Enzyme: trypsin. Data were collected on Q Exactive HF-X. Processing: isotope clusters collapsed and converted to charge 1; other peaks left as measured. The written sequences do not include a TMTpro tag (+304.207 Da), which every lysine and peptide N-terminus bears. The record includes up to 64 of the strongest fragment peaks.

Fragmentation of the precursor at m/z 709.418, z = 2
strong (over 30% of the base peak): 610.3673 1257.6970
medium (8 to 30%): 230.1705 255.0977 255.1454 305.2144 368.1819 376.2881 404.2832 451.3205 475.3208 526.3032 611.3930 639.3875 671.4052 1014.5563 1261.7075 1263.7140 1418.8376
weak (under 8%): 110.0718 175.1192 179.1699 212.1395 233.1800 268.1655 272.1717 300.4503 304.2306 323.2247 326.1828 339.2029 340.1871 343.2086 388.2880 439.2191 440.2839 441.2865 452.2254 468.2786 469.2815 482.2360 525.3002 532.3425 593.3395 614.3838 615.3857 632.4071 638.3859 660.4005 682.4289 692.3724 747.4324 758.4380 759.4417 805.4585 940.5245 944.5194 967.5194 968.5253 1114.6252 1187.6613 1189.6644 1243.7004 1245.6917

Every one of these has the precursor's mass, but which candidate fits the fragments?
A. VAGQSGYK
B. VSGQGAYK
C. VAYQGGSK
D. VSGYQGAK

VAGQSGYK, labeled A. Ion types: b and y; matched: 11 for A, 5 for B, 6 for C and 4 for D.

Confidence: confident, 99%
Matched peaks:
mz,ion
404.28,b1
305.21,whole tag
451.32,y1
376.29,a1
1014.56,y7
475.32,b2
671.41,y3
660.40,b4
747.43,b5
758.44,y4
532.34,b3
632.41,a4
967.52,b7
614.38,y2